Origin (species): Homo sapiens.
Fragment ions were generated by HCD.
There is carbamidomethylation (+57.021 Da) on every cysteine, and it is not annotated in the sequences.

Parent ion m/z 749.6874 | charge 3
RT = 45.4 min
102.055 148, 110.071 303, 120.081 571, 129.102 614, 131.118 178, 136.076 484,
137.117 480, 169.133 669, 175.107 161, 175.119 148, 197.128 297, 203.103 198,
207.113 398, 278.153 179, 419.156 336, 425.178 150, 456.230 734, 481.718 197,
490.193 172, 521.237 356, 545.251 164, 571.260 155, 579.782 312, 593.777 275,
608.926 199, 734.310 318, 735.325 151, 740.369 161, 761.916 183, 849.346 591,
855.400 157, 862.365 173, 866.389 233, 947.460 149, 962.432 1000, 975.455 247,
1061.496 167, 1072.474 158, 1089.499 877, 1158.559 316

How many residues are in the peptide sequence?
20 residues long.

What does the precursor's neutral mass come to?
2246.040 Da, obtained as 3 × (m/z − 1.00728).

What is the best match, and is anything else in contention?
  SFDDRGPSLNPVLDYDHGSR (prob. 99%)

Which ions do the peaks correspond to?
175.119	y1
456.230	y4
571.260	y5
734.310	y6
849.346	y7
425.178	y7^2
962.432	y8
481.718	y8^2
1061.496	y9
1158.559	y10
579.782	y10^2
862.365	b8
975.455	b9
1089.499	b10
545.251	b10^2
593.777	b11^2
1072.474	b10-NH3
207.113	a2
947.460	a9
169.133	internal PV-CO
197.128	internal PV
110.071	imm H
120.081	imm F
136.076	imm Y

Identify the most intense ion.
m/z 962.432 represents y8, namely the last 8 residues (LDYDHGSR), charge 1+.

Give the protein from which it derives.
Matrin-3 (MATR3, P43243), residues 188 to 207.

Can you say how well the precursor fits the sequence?
The theoretical m/z is 749.6857, which gives an error of +2.3 ppm.

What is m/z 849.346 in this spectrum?
m/z 849.346: y7, the last 7 residues (DYDHGSR), charge 1+.